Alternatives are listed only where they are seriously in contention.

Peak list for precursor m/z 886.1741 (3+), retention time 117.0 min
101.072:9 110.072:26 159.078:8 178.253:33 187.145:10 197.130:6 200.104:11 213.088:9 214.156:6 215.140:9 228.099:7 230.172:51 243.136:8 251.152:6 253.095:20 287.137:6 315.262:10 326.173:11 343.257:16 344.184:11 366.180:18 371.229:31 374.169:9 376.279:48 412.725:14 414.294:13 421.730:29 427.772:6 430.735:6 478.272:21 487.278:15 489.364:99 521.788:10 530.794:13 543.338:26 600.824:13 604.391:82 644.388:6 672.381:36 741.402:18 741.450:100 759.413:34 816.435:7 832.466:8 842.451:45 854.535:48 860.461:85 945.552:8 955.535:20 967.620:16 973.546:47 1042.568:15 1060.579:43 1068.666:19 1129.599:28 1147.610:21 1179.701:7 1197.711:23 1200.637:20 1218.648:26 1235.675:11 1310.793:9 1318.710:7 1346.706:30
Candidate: (tmt)-LAEQ(deam)STLSSAQIETIIHDIK(tmt), probability 99%
Modified residues: a TMT 6/10/11-plex tag on the N-terminus, deamidation on Q4 and a TMT 6/10/11-plex tag on K20
Calculated monoisotopic mass: 2655.4737 Da
Matched intensity: 87%
Cleavages seen: 19 of 19
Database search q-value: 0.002
Precursor neutral mass: 2655.500 Da
Stretches of unproven order: none
Peak labels: {"376.279": "y1 +K(tmt)", "489.364": "y2 +I", "604.391": "y3 +D", "741.450": "y4 +H", "371.229": "y4^2+", "854.535": "y5 +I", "427.772": "y5^2+", "967.620": "y6 +I", "1068.666": "y7 +T", "1197.711": "y8 +E", "1310.793": "y9 +I", "343.257": "b1 +(tmt)-L", "414.294": "b2 +A", "543.338": "b3 +E", "672.381": "b4 +Q(deam)", "759.413": "b5 +S", "860.461": "b6 +T", "973.546": "b7 +L", "1060.579": "b8 +S", "1147.610": "b9 +S", "1218.648": "b10 +A", "1346.706": "b11 +Q", "1179.701": "y8-H2O", "741.402": "b5-H2O", "842.451": "b6-H2O", "955.535": "b7-H2O", "1042.568": "b8-H2O", "1129.599": "b9-H2O", "1200.637": "b10-H2O", "315.262": "a1", "644.388": "a4", "832.466": "a6", "945.552": "a7", "1318.710": "a11", "159.078": "int(SA)", "187.145": "int(TL-CO)", "197.130": "int(TL-H2O)", "200.104": "int(AQ)", "215.140": "int(TL)", "243.136": "int(IE)", "251.152": "int(IH)", "253.095": "int(HD)", "287.137": "int(SAQ)", "326.173": "int(IET-H2O)", "344.184": "int(IET)", "366.180": "int(IHD)", "374.169": "int(SSAQ)", "101.072": "Imm-Q", "110.072": "Imm-H", "230.172": "tag ion"}

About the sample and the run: The analysed material came from Desulfitobacterium hafniense DCB-2. Experimental condition: strain: DCB-2; material: cells; extract: OFF-Gel peptide fraction; fraction: 02. The digest was prepared with trypsin. Fragmentation was carried out by HCD, with Orbitrap Fusion Lumos as the instrument.